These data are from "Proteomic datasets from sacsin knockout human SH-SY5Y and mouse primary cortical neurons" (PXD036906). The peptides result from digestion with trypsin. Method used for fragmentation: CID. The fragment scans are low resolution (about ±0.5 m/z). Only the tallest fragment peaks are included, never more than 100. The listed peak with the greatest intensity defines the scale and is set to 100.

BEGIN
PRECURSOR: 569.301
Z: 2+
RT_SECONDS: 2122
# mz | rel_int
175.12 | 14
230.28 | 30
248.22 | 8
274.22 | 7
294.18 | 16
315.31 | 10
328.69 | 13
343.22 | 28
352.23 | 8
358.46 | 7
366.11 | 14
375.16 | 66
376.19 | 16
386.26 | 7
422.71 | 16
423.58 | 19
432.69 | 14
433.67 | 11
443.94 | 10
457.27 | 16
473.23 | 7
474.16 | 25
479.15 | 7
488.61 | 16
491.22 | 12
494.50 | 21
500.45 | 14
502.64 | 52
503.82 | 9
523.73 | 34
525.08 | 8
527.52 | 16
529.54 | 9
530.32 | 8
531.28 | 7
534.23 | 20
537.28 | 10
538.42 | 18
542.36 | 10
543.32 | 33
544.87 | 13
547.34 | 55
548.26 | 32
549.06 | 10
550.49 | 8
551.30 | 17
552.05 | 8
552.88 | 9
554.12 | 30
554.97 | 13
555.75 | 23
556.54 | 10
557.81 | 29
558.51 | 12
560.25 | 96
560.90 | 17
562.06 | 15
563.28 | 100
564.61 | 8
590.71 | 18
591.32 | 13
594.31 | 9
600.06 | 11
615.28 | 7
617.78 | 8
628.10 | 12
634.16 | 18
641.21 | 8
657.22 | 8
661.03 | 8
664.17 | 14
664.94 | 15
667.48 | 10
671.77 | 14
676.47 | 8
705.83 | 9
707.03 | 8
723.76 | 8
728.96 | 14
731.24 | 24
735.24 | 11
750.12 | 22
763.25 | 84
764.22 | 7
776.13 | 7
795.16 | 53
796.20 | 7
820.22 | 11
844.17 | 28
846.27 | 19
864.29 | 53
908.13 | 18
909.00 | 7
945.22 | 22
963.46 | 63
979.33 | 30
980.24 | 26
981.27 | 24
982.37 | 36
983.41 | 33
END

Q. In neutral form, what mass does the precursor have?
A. Neutral mass = 2 × (m/z − 1.00728) = 1136.587 Da.

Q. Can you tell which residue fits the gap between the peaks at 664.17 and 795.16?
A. Gap of 130.99 observed, consistent with residue mass 131.04 for methionine (M).

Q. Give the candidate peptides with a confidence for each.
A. (tmt)-LMC(cam)ETVR (prob. 99%)

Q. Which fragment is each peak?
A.
y1: 175.12
y2: 274.22
b1: 343.22
y3: 375.16
y3 13C: 376.19
b2: 474.16
prec-18(2+): 560.25
b3: 634.16
y5: 664.17
b4: 763.25
b4 13C: 764.22
y6: 795.16
y6 13C: 796.20
b5-18: 846.27
b5: 864.29
b6: 963.46

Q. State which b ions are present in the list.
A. b1, b2, b3, b4, b5 and b6.

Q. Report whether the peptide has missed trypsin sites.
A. There are none.

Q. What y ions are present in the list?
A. y1, y2, y3, y5 and y6.